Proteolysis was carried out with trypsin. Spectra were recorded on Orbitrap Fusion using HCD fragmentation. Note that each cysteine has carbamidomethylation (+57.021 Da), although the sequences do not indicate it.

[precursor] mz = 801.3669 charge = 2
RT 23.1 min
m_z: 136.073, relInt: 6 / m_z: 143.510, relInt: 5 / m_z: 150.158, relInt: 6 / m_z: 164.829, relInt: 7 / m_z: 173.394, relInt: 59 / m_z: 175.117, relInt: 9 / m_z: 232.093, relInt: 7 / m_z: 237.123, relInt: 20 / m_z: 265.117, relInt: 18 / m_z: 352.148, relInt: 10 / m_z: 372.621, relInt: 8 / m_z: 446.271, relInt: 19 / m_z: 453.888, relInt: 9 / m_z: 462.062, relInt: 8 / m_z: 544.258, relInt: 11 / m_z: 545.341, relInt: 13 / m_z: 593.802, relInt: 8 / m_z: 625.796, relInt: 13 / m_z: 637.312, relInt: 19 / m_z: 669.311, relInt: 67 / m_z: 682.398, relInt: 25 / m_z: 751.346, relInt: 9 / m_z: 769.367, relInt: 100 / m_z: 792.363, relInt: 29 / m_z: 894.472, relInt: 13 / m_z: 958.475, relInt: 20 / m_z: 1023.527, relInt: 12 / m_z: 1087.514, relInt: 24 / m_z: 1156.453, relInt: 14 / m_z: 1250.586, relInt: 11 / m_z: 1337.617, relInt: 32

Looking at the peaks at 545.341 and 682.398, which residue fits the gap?
gap=137.057; residue=histidine (H); residue mass=137.059

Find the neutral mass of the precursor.
Neutral mass: 1600.719 Da; formula: (m/z − 1.00728) × 2.

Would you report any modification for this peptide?
Yes, report oxidation on M6.

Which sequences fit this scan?
TYSYEM[Oxidation]EHVSAIR
Reliability: 99%

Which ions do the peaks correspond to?
175.12 = y(1); 446.27 = y(4); 545.34 = y(5); 682.40 = y(6); 958.48 = y(8); 1087.51 = y(9); 544.26 = y(9)^2; 1250.59 = y(10); 625.80 = y(10)^2; 1337.62 = y(11); 669.31 = y(11)^2; 265.12 = b(2); 352.15 = b(3); 1156.45 = b(9); 894.47 = y(8)-CH4SO; 637.31 = y(11)-CH4SO^2; 237.12 = a(2); 769.37 = precursor-CH4SO^2; 792.36 = precursor-H2O^2; 136.07 = immonium Y